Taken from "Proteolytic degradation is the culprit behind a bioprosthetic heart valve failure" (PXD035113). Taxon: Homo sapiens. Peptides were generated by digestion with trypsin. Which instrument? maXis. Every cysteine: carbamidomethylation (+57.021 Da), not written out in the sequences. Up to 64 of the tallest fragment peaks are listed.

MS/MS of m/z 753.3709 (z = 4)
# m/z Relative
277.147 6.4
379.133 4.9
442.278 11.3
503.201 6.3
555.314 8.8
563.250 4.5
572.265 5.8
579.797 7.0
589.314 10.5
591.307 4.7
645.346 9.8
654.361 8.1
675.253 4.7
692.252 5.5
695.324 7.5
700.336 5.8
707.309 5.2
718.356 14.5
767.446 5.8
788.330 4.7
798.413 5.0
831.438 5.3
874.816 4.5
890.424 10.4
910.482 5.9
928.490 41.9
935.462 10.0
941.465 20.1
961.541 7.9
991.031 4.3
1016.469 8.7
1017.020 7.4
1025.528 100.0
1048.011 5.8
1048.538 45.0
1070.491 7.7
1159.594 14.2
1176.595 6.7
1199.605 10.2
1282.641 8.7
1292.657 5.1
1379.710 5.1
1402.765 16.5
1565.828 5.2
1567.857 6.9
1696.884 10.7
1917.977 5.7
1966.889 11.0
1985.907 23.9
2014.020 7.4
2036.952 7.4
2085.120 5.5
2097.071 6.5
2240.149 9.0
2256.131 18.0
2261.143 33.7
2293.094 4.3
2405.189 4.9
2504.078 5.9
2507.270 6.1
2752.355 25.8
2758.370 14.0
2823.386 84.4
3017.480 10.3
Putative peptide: GMADQDGLKPTIDKPSEDSPPLEM(+15.99)LGPR (strong)
Mods: oxidation on M24; Molecular formula: C127H208N34O46S2; Calculated mass: 3009.4423 Da; Share of listed intensity explained: 39%; Backbone bonds with an ion: 12 of 27; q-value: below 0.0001; From protein: Inter-alpha-trypsin inhibitor heavy chain H1 (ITIH1, P19827); Species: Homo sapiens; Precursor neutral mass: 3009.454 Da; Residues the ladder does not order: G1-M2, A3-Q5, P10-S19, L25-R28
Fragment assignments: y4 at 442.28 | b5 at 503.20 | int PTIDK at 555.31 | y5 at 589.31 | b7 at 675.25 | y6-H2O at 700.34 | y6 at 718.36 | b8 at 788.33 | y22^3 at 798.41 | y7 at 831.44 | y8-H2O at 910.48 | y8 at 928.49 | y26^3 at 941.47 | y9-CH4SO at 961.54 | y9 at 1025.53 | y19^2 at 1048.01 | y21-H2O^2 at 1159.59 | b19 at 1985.91 | b22 at 2293.09 | y26-CH4SO at 2758.37
Likely co-fragmented peptide: GGETSEMYLIQPDSSVKPYR, 3+, precursor 753.03. Ions: b7 at 692.25 | y9 at 1048.54 | y10 at 1176.60 | y12 at 1402.77 | y13 at 1565.83